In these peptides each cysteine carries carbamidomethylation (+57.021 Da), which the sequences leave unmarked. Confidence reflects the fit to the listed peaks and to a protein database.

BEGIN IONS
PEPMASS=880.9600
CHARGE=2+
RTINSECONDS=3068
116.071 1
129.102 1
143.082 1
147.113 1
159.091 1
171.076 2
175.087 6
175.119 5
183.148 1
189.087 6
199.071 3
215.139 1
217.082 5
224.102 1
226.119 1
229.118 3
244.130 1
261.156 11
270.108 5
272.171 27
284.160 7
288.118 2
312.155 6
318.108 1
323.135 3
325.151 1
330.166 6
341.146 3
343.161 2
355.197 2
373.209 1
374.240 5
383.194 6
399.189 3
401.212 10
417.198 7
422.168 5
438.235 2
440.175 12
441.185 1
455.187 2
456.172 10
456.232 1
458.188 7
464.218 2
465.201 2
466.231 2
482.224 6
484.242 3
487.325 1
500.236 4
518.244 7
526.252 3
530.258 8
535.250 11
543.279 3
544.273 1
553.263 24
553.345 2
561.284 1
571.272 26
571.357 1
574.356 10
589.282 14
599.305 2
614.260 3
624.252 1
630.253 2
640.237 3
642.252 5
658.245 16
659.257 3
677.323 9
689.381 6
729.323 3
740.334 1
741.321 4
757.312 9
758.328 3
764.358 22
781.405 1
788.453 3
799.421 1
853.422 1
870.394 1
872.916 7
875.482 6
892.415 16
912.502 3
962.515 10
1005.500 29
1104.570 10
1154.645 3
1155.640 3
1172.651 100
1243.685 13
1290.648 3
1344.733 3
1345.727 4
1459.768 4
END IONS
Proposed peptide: STIDTAPLSSVDSLINK
Chance of being right: 90%
Other contenders: -
Precursor error: -8.5 ppm
From protein: Cingulin (CGN, Q9P2M7)
Organism: Homo sapiens
Annotated peaks:
129.102 → y1-18
147.113 → y1
171.076 → b2-18
189.087 → b2
199.071 → internal DT-18
215.139 → internal TI
217.082 → internal DT
229.118 → internal ID
244.130 → y2-17
261.156 → y2
270.108 → internal DTA-18
284.160 → b3-18
288.118 → internal DTA
312.155 → internal TID-18
330.166 → internal TID
374.240 → y3
399.189 → b4-18
417.198 → b4
487.325 → y4
500.236 → b5-18
518.244 → b5
561.284 → a6
571.272 → b6-18
574.356 → y5
589.282 → b6
599.305 → internal PLSSVD
689.381 → y6
781.405 → b8-18
788.453 → y7
799.421 → b8
875.482 → y8
962.515 → y9
1154.645 → y11-18
1155.640 → y11-18 isotope
1172.651 → y11
1243.685 → y12
1344.733 → y13
1345.727 → y13 isotope
1459.768 → y14
Likely also present: QTQDWVLQSFEEPR, 2+, precursor 881.92. Ions: y1 175.119, y2 272.171, y3 401.212, y4 530.258, y5 677.323, y6 764.358, y7 892.415, y8 1005.500, y9 1104.570, y10 1290.648

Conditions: This one is from Homo sapiens. Fragmented using HCD.